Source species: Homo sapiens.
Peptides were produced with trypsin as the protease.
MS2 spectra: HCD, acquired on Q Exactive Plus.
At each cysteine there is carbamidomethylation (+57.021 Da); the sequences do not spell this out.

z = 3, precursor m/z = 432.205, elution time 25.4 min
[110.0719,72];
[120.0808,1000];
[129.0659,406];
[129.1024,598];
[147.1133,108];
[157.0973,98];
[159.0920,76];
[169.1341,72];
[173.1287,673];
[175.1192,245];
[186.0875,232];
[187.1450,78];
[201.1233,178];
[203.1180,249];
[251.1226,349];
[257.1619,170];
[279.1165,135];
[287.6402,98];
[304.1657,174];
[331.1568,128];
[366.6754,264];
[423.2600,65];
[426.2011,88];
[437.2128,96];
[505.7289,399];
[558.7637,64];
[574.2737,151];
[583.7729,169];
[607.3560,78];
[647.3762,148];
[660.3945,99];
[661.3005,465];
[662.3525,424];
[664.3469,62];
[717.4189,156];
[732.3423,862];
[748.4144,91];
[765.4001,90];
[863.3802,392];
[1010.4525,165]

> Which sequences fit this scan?
GAGVFMASHFDR (very high)

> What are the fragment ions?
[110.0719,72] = H immonium;
[120.0808,1000] = F immonium;
[129.0659,406] = b2;
[129.1024,598] = GV-28 internal;
[147.1133,108] = none;
[157.0973,98] = GV internal;
[159.0920,76] = none;
[169.1341,72] = none;
[173.1287,673] = none;
[175.1192,245] = y1;
[186.0875,232] = b3;
[187.1450,78] = none;
[201.1233,178] = none;
[203.1180,249] = none;
[251.1226,349] = FM-28 internal;
[257.1619,170] = none;
[279.1165,135] = FM internal;
[287.6402,98] = y4(2+);
[304.1657,174] = GVF internal;
[331.1568,128] = y5(2+);
[366.6754,264] = y6(2+);
[423.2600,65] = none;
[426.2011,88] = parent-18(3+);
[437.2128,96] = y3;
[505.7289,399] = y8(2+);
[558.7637,64] = none;
[574.2737,151] = y4;
[583.7729,169] = y10(2+);
[607.3560,78] = none;
[647.3762,148] = none;
[660.3945,99] = none;
[661.3005,465] = y5;
[662.3525,424] = none;
[664.3469,62] = none;
[717.4189,156] = none;
[732.3423,862] = y6;
[748.4144,91] = none;
[765.4001,90] = none;
[863.3802,392] = y7;
[1010.4525,165] = y8

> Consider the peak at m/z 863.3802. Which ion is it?
Identity of m/z 863.3802: y7 - the last 7 residues (MASHFDR), charge 1+.

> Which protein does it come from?
Ubiquitin-ribosomal protein eS31 fusion protein (RPS27A, P62979), residues 127 to 138.